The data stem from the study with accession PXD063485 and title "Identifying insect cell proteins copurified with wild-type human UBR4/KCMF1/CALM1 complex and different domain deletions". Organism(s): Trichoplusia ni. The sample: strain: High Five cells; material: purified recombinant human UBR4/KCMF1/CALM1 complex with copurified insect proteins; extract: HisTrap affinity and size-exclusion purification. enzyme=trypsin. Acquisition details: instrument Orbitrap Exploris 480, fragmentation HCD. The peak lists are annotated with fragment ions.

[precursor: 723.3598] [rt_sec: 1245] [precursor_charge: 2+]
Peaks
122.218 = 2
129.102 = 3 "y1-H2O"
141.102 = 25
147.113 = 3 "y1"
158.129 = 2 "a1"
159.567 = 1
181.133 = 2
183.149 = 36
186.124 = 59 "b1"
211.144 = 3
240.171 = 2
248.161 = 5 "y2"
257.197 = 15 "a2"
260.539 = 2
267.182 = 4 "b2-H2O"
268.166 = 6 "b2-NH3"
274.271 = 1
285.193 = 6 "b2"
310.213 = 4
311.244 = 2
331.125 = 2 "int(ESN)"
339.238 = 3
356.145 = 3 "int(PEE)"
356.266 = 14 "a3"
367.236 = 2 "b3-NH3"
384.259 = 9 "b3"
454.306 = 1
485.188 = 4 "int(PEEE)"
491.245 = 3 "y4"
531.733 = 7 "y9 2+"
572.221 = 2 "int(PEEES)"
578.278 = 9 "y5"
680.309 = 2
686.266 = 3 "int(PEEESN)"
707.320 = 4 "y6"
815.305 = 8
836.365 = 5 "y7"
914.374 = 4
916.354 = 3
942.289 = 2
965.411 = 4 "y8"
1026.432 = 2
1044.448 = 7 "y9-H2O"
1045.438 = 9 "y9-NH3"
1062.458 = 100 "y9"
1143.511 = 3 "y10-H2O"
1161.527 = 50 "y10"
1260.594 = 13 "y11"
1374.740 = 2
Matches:
1) (+57.02)-KVVPEEESNETK - probable
2) K(+57.02)VVPEEESNETK - outside chance
Modifications: carbamidomethylation on the N-terminus
Error: +0.3 ppm
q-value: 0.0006
Protein match: Venom dipeptidyl peptidase 4 (LOC113501552, A0A7E5WD01)
Position in protein: 410-421
Measured neutral mass: 1444.705 Da
Order not fixed by the main ion series: N9-E10